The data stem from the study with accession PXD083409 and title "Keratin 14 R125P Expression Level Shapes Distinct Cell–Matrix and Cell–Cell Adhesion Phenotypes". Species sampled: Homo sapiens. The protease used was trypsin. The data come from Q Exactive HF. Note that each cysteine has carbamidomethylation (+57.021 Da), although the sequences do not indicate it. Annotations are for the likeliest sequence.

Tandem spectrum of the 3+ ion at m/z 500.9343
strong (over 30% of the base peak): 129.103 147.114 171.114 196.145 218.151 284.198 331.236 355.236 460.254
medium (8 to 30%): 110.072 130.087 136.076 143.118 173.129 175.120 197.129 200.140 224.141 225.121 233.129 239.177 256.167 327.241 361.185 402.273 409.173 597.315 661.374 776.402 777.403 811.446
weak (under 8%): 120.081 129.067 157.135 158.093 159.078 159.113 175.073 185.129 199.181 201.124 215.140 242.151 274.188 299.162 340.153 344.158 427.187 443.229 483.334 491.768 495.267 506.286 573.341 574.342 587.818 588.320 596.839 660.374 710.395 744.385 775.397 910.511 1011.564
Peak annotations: 175.120 is y1 +R, 274.188 is y2 +V, 460.254 is y4 +GE, 597.315 is y5 +H, 299.162 is y5²⁺, 710.395 is y6 +L, 811.446 is y7 +T, 910.511 is y8 +V, 1011.564 is y9 +T, 506.286 is y9²⁺, 587.818 is y10²⁺ +Y, 129.067 is b2 +AG, 158.093 is y1-NH3, 443.229 is y4-NH3, 110.072 is Imm-H, 136.076 is Imm-Y, 588.320 is y10²⁺ isotope
ID: AGTPYTVTLHGEVR (99%)
Molecular formula: C66H105N19O21
Theoretical neutral mass: 1499.7732 Da
Explained intensity: 17%
Cleavages seen: 10 of 13
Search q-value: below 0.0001
From protein: Tenascin (TNC, P24821)
Position in protein: 1318-1331
Protein's organism: Homo sapiens
Residues the ladder does not order: A1-G2, T3-P4, G11-E12